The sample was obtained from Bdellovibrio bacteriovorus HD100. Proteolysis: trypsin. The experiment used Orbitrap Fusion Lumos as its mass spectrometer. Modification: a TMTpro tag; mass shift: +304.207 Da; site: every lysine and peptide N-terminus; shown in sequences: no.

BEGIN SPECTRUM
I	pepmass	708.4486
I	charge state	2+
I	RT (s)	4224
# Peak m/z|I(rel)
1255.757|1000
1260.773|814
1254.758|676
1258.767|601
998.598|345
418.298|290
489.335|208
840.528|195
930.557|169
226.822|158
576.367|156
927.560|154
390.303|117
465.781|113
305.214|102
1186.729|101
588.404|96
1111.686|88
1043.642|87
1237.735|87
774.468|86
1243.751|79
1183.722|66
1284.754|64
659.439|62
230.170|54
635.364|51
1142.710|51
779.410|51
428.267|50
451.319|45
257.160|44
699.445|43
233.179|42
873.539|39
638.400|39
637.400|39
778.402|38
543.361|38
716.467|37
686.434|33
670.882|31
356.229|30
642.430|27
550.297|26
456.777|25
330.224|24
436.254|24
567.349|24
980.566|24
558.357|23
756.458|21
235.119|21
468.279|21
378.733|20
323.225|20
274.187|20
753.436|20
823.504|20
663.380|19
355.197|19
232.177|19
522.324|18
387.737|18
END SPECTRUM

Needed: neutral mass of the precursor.
The neutral mass is 1414.883 Da, from (m/z − 1.00728) × 2.

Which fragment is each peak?
| m/z | ion |
|---|---|
| 257.160 | y2-17 |
| 274.187 | y2 |
| 305.214 | whole tag |
| 355.197 | PTVG internal |
| 356.229 | y3-17 |
| 390.303 | a1 |
| 418.298 | b1 |
| 468.279 | PTVGL internal |
| 489.335 | b2 |
| 543.361 | y5 |
| 558.357 | b3-18 |
| 567.349 | PTVGLV internal |
| 576.367 | b3 |
| 642.430 | y6 |
| 699.445 | prec-18(2+) |
| 756.458 | b5-18 |
| 774.468 | b5 |
| 823.504 | y8-17 |
| 840.528 | y8 |
| 873.539 | b6 |
| 927.560 | y9 |
| 930.557 | b7 |
| 998.598 | y10 |
| 1043.642 | b8 |
| 1142.710 | b9 |

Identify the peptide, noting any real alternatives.
LASPTVGLVVR 99%

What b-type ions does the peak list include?
b1, b2, b3, b5, b6, b7, b8 and b9.